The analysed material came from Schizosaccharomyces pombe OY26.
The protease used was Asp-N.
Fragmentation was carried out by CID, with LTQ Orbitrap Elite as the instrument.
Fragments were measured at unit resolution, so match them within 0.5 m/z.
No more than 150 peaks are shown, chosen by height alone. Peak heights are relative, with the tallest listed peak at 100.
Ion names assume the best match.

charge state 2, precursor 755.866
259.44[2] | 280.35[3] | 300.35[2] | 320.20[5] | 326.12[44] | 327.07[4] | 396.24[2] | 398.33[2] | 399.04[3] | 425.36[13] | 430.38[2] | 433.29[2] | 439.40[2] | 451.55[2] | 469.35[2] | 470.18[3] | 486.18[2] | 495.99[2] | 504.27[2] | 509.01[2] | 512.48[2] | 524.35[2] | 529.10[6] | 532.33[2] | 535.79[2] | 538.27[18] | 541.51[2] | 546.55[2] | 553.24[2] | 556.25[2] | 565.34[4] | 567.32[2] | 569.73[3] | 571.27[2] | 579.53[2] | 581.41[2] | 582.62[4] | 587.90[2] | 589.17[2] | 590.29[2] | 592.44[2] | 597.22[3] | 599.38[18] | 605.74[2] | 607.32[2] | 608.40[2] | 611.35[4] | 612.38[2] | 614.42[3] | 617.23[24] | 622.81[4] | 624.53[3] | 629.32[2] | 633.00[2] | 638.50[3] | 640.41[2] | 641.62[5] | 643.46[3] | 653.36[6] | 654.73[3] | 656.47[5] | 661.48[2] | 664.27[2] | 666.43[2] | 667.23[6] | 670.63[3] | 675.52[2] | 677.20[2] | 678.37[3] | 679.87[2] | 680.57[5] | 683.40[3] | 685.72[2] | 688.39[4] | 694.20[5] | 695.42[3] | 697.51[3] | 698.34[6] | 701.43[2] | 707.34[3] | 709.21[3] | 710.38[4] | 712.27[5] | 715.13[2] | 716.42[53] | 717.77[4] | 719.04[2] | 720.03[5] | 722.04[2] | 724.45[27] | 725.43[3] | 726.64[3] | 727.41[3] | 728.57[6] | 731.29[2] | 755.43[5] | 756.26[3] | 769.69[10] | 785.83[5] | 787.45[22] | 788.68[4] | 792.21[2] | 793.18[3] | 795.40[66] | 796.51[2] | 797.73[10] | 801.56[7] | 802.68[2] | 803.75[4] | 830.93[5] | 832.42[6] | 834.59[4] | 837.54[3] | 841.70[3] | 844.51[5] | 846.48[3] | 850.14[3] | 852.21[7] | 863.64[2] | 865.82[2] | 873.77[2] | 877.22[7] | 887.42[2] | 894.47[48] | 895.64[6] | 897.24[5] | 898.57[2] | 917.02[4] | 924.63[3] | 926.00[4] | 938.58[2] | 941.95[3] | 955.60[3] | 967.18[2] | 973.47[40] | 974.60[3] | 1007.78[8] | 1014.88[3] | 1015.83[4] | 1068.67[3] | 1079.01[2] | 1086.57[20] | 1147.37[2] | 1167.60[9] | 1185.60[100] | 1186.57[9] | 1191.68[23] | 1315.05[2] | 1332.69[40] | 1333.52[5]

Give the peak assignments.
320.20 -> b3; 326.12 -> y2; 425.36 -> y3; 486.18 -> b5-18; 504.27 -> b5; 538.27 -> y4; 599.38 -> b6-18; 617.23 -> b6; 698.34 -> b7-18; 716.42 -> b7; 724.45 -> y6; 725.43 -> y6 iso1; 787.45 -> b8; 795.40 -> y7; 796.51 -> y7 iso1; 844.51 -> b9; 894.47 -> y8; 895.64 -> y8 iso1; 973.47 -> b10; 974.60 -> b10 iso1; 1086.57 -> b11; 1167.60 -> b12-18; 1185.60 -> b12; 1186.57 -> b12 iso1; 1191.68 -> y11; 1332.69 -> b13; 1333.52 -> b13 iso1

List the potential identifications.
DGFPSIVAGEIVFC(cam) - firm

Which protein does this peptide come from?
Homoaconitase, mitochondrial (lys2, Q9UT74), residues 533 to 546.